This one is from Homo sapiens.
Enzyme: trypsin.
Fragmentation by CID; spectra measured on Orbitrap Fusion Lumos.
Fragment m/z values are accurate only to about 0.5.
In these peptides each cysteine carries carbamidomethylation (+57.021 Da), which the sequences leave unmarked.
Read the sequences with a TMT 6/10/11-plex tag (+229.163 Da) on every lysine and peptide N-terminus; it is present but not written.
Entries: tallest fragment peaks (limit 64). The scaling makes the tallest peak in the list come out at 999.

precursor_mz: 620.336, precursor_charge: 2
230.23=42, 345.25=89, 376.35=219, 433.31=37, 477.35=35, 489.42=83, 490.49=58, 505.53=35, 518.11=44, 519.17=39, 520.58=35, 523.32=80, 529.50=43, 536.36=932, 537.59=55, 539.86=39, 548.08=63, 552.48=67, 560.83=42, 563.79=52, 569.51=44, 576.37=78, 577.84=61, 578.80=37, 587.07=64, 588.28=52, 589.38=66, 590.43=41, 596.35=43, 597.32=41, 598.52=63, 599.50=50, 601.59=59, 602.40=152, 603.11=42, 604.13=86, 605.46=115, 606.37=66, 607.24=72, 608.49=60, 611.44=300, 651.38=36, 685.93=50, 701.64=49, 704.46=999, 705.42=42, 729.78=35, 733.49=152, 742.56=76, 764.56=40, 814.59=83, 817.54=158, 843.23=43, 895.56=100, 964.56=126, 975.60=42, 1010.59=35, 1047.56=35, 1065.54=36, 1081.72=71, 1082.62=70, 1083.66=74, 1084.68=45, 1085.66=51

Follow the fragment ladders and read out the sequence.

Converting the precursor at m/z 620.336 (2+) to neutral mass gives 1238.657 Da.

y series, C-terminal residue first, counted from water plus a proton (19.018):
y 536.36: +517.34 = a gap, perhaps C(+57.02) + K(+229.16)
y 651.38: +115.02 = D
y 764.56: +113.18 = L/I
y 895.56: +131.00 = M
Subtracting the last y ion from MH+: 344.10 = D with the terminal +229.16

b ions read from the N-terminal end; the starting point is a proton (1.007):
b1 345.25: +344.24 = D with the terminal +229.16
b3 589.38: +244.13 = a gap, perhaps D + E, or F + P, or L/I + M, or M(+15.99) + P
b4 704.46: +115.08 = D
b5 817.54: +113.08 = L/I
b6 964.56: +147.02 = F
b7 1065.54: +100.98 = T
Interval from the last b ion to the full peptide (MH+ less H2O): 156.11 = R

Matched to DMLDIFTR, 1238.653 Da calc. These steps cannot tell L from I.

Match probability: 99%
Matched peaks: 345.25 [b(1)+]; 536.36 [y(4)+]; 589.38 [b(3)+]; 611.44 [p-H2O++]; 651.38 [y(5)+]; 704.46 [b(4)+]; 705.42 [b(4)+ 13C]; 764.56 [y(6)+]; 817.54 [b(5)+]; 895.56 [y(7)+]; 964.56 [b(6)+]; 1047.56 [b(7)-H2O+]; 1065.54 [b(7)+]